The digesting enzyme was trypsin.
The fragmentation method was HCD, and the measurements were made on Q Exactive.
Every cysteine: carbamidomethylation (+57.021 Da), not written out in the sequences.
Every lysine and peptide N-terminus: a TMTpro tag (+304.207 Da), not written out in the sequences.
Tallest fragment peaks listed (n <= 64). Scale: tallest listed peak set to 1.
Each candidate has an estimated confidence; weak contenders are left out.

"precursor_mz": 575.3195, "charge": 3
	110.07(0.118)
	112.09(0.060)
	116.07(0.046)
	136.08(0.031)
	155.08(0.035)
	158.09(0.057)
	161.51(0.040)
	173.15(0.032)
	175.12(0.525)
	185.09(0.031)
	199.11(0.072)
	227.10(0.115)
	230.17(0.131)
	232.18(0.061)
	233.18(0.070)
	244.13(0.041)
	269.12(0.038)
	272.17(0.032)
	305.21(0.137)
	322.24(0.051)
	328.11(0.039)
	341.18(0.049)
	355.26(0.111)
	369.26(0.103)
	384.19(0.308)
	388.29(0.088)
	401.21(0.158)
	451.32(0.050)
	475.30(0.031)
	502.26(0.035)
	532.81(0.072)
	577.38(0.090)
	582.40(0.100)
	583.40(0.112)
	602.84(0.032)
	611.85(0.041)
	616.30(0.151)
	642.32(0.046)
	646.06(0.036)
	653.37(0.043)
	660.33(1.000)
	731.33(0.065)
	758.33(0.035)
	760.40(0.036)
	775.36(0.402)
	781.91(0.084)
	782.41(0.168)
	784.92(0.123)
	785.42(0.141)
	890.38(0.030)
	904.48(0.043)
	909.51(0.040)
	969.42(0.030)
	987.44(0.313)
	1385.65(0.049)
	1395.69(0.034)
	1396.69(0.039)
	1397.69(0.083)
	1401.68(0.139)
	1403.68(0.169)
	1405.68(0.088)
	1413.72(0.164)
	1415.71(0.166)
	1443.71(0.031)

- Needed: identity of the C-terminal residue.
  Arginine (R)

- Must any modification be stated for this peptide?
  No, there is none to report.

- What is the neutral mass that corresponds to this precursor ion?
  (m/z − 1.00728) × 3 = 1722.937 Da.

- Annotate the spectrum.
  - 175.12: y(1) +R
- 401.21: y(3) +PE
- 502.26: y(4) +T
- 660.33: y(6) +GT
- 775.36: y(7) +D
- 890.38: y(8) +D
- 987.44: y(9) +P
- 369.26: b(1)^2 +K
- 475.30: b(3)^2 +PD
- 532.81: b(4)^2 +D
- 611.85: b(6)^2 +GT
- 158.09: y(1)-NH3
- 384.19: y(3)-NH3
- 642.32: y(6)-H2O
- 758.33: y(7)-NH3
- 969.42: y(9)-H2O
- 602.84: b(6)-H2O^2
- 653.37: b(7)-H2O^2
- 199.11: internal TP
- 227.10: internal PE
- 328.11: internal PDD
- 112.09: Imm-R-NH3
- 305.21: intact tag

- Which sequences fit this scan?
  #1 KPDDGTTPER, 99%

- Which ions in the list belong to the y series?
  y1, y3, y4, y6, y7, y8 and y9.

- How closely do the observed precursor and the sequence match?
  Calculated m/z 575.3205 implies an error of -1.8 ppm.

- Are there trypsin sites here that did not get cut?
  Zero missed sites.